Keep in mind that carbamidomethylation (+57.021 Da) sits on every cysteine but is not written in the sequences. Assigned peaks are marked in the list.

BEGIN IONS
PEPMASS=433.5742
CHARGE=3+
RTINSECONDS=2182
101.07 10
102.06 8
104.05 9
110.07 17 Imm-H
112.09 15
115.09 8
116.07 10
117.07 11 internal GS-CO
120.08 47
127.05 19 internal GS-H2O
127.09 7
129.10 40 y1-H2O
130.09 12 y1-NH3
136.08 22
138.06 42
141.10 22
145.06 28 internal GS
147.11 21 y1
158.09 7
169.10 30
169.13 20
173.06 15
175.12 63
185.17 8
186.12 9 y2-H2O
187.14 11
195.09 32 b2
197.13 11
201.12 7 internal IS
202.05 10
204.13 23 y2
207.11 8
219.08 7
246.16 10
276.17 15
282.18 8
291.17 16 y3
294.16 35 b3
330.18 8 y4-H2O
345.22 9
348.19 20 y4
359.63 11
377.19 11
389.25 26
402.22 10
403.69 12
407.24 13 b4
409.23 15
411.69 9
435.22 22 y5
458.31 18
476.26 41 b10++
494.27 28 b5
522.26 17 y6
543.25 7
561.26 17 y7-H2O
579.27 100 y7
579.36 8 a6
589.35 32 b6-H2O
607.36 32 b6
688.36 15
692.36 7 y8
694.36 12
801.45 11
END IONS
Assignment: GHVISLIGSSGSGK
Certainty: 99%
PTMs: none | Theoretical neutral mass: 1297.6990 Da | Precursor error: +1.4 ppm | Share of listed intensity explained: 51% | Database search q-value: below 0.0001 | Source protein: Amino acid ABC transporter ATP-binding protein, PAAT family (Pden_3706, A1B8C9) | Residues: 48-61 | Residues whose order the peaks leave open: G1-H2

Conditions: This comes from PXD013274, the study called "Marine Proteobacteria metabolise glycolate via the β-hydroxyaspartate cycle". Sample organism: Paracoccus denitrificans PD1222. The sample: strain: PD1222; material: cells; time: mid-exponential phase; extract: SDS lysate, tryptic peptides (SP3). Digestion of the proteins employed trypsin. Note that the instrument was Q Exactive.